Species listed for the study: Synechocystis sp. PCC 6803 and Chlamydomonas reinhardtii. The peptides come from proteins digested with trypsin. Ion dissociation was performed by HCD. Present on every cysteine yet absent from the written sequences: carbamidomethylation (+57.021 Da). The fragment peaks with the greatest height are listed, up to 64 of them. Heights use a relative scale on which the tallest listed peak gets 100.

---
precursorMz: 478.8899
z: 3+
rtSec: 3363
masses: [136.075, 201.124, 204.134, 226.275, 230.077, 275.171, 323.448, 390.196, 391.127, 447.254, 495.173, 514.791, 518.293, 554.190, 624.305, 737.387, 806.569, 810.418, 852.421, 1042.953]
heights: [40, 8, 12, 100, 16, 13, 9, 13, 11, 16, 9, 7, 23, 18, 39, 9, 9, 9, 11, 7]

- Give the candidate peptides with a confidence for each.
  NM(ox)EYISYAATAGK (0.99)

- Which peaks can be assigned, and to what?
  Y immonium: 136.075
y6: 518.293
b4: 554.190
y5: 447.254
y3: 275.171
y2: 204.134
b3: 391.127

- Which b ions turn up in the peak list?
  b3 and b4.